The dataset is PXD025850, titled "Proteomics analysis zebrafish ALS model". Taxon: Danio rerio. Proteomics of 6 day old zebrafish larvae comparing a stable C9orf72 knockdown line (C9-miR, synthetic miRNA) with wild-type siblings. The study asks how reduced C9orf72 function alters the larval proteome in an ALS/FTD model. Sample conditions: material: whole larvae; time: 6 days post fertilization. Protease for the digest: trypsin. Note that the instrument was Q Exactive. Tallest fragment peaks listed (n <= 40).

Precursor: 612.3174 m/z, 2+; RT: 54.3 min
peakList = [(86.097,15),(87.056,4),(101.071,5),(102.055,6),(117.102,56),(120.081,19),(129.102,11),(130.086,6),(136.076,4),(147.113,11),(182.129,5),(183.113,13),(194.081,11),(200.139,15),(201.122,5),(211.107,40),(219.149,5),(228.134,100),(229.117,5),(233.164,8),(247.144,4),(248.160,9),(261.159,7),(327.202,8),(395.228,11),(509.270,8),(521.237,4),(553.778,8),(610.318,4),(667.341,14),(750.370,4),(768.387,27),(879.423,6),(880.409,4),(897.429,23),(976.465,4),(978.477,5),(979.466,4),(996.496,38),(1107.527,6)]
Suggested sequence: VQVETGTNFTK
Chance of being right: 99%
Other contenders: none close
Chemical formula: C53H86N14O19
Matched intensity: 75%
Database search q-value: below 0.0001
Protein: Titin isoform X1 (ttn.1, A0AC58GHJ4)
Protein positions: 12530-12540
Precursor neutral mass: 1222.620 Da
Interpreted peaks:
147.113 y1
248.160 y2
395.228 y3
509.270 y4
610.318 y5
667.341 y6
768.387 y7
897.429 y8
996.496 y9
228.134 b2
327.202 b3
976.465 b9
129.102 y1-H2O
130.086 y1-NH3
750.370 y7-H2O
879.423 y8-H2O
880.409 y8-NH3
979.466 y9-NH3
1107.527 y10-NH3
553.778 y10-H2O²⁺
211.107 b2-NH3
200.139 a2
201.122 internal-VE-CO
229.117 internal-VE
87.056 imm. N
101.071 imm. Q
102.055 imm. E
120.081 imm. F